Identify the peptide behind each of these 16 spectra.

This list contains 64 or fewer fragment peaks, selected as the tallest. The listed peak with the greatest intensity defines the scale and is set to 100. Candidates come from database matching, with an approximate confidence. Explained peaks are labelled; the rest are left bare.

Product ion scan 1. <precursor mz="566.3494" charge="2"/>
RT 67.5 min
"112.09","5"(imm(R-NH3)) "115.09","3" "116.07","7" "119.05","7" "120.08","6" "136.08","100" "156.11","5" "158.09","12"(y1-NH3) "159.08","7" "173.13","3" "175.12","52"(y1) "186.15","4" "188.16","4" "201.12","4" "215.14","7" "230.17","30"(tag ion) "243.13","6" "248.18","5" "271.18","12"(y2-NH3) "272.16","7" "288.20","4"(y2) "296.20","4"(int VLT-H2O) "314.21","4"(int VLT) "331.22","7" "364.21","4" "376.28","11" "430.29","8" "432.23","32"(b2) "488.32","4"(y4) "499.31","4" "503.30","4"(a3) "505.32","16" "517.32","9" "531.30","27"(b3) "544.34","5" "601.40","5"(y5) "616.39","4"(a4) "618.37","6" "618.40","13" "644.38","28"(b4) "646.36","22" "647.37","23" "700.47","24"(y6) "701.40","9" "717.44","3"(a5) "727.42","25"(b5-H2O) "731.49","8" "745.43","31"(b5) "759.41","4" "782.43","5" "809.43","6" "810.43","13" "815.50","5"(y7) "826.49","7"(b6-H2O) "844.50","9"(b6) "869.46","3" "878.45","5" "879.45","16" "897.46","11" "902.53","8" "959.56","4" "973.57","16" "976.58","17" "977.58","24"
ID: [+229.1629]-SDVLTVLR [99%]
Explained intensity: 42%
Backbone bonds with an ion: 7 of 7
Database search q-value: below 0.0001
Species: Drosophila melanogaster

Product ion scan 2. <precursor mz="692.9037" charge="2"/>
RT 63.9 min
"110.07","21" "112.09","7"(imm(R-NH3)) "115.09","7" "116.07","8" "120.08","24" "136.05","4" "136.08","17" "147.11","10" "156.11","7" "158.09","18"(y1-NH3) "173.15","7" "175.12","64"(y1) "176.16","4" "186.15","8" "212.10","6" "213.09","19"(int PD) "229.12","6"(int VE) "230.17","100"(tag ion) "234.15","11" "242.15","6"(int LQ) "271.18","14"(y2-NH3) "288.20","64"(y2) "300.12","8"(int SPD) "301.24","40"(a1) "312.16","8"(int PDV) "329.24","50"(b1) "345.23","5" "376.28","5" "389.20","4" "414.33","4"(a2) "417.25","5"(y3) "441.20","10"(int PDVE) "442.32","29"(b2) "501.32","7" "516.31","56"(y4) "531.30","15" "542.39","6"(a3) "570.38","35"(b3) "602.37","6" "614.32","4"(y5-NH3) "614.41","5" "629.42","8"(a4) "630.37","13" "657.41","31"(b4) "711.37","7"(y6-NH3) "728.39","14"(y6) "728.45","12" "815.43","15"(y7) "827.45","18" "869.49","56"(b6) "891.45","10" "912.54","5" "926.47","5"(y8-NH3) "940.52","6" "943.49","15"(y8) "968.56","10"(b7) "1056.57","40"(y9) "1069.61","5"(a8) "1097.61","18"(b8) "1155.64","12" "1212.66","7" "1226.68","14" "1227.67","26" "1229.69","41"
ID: [+229.1629]-VLQSPDVELR [99%]
Explained intensity: 69%
Backbone bonds with an ion: 8 of 9
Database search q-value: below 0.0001
Species: Drosophila melanogaster

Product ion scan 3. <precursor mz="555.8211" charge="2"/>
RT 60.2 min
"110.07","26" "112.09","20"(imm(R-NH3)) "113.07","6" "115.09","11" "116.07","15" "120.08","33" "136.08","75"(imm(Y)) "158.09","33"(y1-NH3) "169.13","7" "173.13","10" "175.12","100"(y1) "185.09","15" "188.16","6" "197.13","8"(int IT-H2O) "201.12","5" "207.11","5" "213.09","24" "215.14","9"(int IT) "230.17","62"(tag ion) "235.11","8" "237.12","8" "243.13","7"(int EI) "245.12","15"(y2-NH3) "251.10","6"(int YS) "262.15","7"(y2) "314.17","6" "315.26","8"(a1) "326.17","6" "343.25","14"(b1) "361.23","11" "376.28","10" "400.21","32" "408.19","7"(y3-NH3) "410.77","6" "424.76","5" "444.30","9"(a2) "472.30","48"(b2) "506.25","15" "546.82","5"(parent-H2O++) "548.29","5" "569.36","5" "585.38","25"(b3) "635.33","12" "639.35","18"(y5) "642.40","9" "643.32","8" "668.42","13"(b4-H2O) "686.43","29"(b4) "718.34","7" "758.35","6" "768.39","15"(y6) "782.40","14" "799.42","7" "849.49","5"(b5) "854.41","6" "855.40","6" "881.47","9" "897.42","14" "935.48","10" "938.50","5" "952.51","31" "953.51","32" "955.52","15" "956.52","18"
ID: [+229.1629]-LEITYSR [99%]
Explained intensity: 52%
Backbone bonds with an ion: 6 of 6
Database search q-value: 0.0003

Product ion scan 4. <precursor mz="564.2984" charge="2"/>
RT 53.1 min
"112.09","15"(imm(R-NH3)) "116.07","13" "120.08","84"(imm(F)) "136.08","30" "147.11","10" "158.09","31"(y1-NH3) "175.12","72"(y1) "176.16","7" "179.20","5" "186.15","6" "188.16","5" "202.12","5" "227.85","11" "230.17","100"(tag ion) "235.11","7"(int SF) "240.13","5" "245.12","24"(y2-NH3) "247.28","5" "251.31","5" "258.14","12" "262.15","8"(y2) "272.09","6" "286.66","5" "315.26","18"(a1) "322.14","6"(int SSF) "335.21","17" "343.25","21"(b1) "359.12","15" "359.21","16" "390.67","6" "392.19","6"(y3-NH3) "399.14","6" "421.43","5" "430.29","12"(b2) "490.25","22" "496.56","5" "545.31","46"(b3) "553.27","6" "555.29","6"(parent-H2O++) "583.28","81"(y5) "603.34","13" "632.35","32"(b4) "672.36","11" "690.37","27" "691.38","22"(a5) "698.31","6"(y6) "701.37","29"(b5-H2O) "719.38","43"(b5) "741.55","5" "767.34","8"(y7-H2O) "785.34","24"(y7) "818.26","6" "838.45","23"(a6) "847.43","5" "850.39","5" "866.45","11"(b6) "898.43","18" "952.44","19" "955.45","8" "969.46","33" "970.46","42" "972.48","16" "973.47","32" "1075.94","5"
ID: [+229.1629]-ISDSSFSR [99%]
Explained intensity: 61%
Backbone bonds with an ion: 7 of 7
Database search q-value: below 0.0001
Species: Drosophila melanogaster

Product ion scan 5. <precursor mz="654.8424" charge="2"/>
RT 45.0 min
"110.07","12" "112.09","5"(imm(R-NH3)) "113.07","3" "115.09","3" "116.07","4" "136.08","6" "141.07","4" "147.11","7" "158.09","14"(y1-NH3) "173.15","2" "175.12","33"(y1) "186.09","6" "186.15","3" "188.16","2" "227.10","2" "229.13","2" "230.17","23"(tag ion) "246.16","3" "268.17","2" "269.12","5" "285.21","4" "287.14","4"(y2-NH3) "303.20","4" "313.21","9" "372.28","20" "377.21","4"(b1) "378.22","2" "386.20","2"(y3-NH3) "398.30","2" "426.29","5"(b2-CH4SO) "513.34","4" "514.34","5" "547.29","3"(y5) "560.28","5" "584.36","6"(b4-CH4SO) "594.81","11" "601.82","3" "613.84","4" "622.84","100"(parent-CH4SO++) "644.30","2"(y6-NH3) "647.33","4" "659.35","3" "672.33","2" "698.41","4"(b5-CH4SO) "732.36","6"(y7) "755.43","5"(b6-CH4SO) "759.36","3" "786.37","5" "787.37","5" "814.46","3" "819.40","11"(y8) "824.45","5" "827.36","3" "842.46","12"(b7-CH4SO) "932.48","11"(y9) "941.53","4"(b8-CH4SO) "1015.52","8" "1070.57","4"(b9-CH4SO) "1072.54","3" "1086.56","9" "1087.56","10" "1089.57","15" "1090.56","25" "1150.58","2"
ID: [+229.1629]-M[+15.9949]ISANGSVER [99%]
Explained intensity: 51%
Backbone bonds with an ion: 5 of 9
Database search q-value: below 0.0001
Species: Drosophila melanogaster

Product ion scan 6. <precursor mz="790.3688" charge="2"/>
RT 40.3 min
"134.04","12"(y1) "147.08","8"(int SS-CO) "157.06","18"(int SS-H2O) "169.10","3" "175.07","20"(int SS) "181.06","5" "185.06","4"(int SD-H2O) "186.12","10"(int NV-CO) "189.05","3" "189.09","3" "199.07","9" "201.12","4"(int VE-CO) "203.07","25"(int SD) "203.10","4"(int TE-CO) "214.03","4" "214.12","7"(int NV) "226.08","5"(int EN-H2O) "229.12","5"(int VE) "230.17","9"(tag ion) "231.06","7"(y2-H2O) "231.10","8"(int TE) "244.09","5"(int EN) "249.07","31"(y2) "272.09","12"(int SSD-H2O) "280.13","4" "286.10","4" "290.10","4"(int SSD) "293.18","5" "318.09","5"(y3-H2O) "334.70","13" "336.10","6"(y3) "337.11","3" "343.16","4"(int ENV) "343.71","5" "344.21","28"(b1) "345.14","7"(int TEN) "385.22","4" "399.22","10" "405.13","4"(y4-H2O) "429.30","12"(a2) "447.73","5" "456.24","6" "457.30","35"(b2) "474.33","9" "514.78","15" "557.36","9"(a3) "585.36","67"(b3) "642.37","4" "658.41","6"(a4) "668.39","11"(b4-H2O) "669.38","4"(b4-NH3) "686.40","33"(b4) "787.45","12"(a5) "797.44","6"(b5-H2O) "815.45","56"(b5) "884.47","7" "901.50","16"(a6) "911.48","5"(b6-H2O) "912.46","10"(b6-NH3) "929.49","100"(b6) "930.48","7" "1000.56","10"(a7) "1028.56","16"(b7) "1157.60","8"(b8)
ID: [+229.1629]-NLQTENVESSDD [99%]
Explained intensity: 84%
Backbone bonds with an ion: 11 of 11
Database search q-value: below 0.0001
Species: Drosophila melanogaster

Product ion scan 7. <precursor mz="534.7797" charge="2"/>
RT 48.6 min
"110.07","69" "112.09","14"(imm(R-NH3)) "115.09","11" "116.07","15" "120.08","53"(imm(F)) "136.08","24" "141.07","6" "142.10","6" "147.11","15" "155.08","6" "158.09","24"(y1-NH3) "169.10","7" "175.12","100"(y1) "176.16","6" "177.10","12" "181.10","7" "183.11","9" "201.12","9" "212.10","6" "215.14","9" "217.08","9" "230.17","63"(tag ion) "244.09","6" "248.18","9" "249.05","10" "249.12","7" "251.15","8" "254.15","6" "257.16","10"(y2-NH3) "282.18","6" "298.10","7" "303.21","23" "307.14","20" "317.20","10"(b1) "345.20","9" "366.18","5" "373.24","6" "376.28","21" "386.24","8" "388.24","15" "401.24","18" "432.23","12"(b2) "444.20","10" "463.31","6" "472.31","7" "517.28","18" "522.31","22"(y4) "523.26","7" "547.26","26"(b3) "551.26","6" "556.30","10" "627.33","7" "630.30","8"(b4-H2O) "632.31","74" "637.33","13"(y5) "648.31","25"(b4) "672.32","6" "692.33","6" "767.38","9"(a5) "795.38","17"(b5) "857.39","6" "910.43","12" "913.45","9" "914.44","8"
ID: [+229.1629]-SDDTFVR [99%]
Explained intensity: 40%
Backbone bonds with an ion: 6 of 6
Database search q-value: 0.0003
Species: Drosophila melanogaster

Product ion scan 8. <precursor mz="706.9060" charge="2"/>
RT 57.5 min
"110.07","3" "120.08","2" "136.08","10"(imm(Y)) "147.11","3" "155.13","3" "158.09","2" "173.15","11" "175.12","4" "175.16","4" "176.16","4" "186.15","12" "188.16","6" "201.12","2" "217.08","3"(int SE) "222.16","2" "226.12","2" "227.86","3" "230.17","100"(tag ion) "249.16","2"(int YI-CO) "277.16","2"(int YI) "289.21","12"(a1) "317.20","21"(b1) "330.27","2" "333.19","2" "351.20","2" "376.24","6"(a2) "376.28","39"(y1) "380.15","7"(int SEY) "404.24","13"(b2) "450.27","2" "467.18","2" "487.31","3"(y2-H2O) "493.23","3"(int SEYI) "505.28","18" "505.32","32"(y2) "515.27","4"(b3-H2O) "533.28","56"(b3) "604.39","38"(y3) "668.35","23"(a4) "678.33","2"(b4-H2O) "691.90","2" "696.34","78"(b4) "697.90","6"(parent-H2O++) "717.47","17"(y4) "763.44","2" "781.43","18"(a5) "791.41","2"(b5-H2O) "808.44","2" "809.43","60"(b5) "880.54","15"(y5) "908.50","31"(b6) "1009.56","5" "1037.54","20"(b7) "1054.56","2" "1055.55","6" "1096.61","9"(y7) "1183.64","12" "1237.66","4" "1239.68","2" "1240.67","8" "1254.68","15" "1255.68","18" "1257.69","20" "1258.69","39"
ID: [+229.1629]-SSEYIVEK[+229.1629] [99%]
Explained intensity: 74%
Backbone bonds with an ion: 7 of 7
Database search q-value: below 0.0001

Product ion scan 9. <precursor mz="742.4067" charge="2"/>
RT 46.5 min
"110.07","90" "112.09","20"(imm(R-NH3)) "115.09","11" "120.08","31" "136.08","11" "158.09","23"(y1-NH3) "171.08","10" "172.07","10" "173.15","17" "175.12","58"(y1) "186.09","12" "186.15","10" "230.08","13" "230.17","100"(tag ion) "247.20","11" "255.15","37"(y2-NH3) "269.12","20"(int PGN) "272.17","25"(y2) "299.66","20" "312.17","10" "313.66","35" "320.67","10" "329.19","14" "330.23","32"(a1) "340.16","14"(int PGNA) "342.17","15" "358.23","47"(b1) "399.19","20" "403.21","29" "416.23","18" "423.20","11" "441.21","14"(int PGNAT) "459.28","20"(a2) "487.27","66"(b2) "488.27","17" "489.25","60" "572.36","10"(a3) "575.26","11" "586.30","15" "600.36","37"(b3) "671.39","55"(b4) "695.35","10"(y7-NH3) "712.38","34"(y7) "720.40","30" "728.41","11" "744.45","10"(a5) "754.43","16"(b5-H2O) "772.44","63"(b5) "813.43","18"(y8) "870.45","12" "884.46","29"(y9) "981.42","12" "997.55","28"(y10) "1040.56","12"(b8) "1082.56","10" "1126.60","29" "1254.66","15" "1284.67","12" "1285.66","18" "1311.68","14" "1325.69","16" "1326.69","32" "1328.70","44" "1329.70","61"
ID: [+229.1629]-QEIATPGNATPR [99%]
Explained intensity: 49%
Backbone bonds with an ion: 8 of 11
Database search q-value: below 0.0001
Species: Drosophila melanogaster

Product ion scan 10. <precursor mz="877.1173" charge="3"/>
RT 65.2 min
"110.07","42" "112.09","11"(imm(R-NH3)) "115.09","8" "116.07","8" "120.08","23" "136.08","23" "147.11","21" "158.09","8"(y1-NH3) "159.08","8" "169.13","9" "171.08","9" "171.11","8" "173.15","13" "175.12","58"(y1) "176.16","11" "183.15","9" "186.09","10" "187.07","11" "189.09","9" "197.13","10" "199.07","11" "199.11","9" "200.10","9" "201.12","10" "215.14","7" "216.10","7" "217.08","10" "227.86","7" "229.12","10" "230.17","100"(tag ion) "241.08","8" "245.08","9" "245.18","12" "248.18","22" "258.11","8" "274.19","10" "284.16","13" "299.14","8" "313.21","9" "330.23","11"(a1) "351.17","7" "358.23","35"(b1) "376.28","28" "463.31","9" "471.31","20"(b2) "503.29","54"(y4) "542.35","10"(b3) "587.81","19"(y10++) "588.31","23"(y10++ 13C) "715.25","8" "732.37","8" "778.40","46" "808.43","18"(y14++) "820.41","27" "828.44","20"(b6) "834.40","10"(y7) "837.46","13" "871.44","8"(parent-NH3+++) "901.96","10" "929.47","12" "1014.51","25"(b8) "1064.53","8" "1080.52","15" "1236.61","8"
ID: [+229.1629]-QIAGNDADVNLDALRESDLQSR [90%]
Explained intensity: 41%
Backbone bonds with an ion: 9 of 21
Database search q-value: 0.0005

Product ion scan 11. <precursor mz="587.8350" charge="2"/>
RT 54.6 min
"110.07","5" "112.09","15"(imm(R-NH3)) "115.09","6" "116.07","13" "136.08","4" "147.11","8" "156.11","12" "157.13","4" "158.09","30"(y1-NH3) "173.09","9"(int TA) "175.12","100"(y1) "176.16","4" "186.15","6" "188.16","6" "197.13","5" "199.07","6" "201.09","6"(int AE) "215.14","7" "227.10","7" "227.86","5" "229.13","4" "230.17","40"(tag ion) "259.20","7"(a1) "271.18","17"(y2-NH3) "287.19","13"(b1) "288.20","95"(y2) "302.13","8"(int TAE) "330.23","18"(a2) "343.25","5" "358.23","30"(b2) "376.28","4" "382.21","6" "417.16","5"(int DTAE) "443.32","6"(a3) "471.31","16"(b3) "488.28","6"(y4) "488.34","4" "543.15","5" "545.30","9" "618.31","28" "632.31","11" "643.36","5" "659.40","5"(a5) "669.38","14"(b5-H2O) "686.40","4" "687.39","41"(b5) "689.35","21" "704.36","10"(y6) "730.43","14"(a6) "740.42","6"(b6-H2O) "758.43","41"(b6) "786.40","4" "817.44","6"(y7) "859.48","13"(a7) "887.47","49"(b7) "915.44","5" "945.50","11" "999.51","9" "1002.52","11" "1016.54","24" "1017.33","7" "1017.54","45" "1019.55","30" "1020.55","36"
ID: [+229.1629]-GAIDTAELR [99%]
Explained intensity: 62%
Backbone bonds with an ion: 7 of 8
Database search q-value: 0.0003
Species: Drosophila melanogaster

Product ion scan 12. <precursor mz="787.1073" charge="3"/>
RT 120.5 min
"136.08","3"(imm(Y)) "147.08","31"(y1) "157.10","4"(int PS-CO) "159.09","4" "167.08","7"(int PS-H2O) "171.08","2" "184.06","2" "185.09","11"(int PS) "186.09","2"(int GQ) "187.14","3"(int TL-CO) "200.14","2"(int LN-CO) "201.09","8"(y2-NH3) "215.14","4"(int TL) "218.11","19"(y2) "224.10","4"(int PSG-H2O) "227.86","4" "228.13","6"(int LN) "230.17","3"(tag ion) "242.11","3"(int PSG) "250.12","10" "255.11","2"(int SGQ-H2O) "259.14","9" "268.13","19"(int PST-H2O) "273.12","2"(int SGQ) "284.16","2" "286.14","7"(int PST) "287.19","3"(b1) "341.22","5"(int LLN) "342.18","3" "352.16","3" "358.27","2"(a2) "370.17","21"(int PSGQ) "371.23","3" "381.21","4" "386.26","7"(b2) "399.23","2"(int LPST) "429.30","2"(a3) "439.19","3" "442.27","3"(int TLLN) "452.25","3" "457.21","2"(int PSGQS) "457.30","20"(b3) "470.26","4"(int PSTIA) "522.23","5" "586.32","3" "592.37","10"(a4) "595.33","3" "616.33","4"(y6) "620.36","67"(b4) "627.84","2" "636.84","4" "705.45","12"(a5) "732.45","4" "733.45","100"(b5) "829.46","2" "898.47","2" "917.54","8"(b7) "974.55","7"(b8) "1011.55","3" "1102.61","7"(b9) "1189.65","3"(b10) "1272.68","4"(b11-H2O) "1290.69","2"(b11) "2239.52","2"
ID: [+229.1629]-GVAYLPSGQSTLLNLPSTIAQ [99%]
Explained intensity: 84%
Backbone bonds with an ion: 13 of 20
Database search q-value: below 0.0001
Species: Drosophila melanogaster

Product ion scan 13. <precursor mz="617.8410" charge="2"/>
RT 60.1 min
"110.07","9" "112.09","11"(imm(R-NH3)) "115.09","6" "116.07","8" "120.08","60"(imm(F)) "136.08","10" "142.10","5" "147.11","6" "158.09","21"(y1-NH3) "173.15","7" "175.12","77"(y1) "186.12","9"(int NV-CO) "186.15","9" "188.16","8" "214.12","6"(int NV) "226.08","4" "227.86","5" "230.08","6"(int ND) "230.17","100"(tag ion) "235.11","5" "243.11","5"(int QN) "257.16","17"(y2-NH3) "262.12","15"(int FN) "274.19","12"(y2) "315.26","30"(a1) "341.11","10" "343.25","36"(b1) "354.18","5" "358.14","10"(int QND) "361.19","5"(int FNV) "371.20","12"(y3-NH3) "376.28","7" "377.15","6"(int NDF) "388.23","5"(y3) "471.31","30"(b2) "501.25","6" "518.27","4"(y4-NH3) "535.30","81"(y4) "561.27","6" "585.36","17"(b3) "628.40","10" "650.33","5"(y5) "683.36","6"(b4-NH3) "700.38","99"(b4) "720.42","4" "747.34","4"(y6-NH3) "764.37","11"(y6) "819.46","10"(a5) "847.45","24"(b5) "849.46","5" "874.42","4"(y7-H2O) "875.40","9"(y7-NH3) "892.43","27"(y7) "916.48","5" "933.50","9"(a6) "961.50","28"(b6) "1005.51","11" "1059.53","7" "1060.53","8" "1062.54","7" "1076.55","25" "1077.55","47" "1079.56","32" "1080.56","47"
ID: [+229.1629]-IQNDFNVR [99%]
Explained intensity: 72%
Backbone bonds with an ion: 7 of 7
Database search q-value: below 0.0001
Species: Drosophila melanogaster

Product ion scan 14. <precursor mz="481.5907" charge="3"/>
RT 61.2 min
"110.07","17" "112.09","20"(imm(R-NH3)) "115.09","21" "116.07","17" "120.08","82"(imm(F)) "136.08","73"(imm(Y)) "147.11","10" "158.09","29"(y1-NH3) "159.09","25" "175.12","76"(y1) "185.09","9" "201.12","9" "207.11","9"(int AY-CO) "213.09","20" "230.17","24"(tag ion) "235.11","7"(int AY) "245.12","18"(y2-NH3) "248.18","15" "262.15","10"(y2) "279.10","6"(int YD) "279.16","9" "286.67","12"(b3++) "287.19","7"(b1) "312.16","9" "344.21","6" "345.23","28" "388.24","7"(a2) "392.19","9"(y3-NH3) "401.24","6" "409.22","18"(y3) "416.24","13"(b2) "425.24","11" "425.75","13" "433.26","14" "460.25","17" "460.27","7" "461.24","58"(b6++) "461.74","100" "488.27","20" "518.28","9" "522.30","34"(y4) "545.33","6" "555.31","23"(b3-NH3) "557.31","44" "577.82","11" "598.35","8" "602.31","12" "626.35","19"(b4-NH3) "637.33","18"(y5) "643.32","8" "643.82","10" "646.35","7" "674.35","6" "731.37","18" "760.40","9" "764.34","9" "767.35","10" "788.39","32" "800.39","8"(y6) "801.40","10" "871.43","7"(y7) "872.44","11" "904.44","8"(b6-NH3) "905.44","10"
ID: [+229.1629]-GERAYDIFSR [99%]
Explained intensity: 49%
Backbone bonds with an ion: 9 of 9
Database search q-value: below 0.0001

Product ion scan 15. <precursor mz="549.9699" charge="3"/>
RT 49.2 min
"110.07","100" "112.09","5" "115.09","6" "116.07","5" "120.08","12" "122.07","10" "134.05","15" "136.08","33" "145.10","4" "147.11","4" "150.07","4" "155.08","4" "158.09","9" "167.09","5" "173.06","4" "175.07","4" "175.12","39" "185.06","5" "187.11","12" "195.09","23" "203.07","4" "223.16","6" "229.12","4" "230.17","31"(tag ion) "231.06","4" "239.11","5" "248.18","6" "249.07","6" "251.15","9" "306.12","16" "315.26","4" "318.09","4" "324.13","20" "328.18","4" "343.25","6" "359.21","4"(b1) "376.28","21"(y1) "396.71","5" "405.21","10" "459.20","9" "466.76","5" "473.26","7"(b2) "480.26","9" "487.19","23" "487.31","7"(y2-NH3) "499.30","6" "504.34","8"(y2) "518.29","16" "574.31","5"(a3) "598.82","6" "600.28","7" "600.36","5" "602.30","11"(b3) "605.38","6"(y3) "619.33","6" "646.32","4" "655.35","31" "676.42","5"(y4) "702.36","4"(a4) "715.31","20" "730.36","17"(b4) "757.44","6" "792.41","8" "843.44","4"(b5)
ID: [+229.1629]-ENEQLEATQK[+229.1629] [90%]
Explained intensity: 18%
Backbone bonds with an ion: 9 of 9
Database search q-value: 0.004
Species: Drosophila melanogaster

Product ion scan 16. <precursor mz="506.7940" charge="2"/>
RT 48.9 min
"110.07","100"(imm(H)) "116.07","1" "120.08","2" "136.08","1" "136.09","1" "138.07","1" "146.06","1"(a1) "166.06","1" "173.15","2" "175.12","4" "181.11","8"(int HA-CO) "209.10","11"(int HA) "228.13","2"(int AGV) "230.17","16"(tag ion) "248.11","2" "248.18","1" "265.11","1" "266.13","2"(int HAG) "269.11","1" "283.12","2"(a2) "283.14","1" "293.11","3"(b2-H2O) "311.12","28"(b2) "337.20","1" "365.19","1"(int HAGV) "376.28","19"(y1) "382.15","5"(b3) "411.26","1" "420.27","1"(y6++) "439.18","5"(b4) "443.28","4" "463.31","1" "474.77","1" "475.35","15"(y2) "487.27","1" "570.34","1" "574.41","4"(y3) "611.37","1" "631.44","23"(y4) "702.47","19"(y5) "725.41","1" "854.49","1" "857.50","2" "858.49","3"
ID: [+42.0106]-MHAGVVK[+229.1629] [99%]
Explained intensity: 87%
Backbone bonds with an ion: 6 of 6
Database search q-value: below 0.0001
Species: Drosophila melanogaster

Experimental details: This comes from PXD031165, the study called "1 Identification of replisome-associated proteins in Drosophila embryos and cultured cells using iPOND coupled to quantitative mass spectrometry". Origin (species): Drosophila melanogaster. EdU pulse (about 10 min) or thymidine chase (30 min), formaldehyde fixation, click biotinylation, streptavidin capture; trypsin digestion, TMT10plex labelling, MudPIT LC-MS/MS on Exploris 480 (embryos) or Q Exactive HF (S2 cells), Proteome Discoverer search results. Sample details: extract: iPOND streptavidin pull-down of EdU-labelled nascent chromatin; multiplexed conditions: EdU pulse and thymidine chase replicates. Cleaved with trypsin. The peptide ions were fragmented by HCD.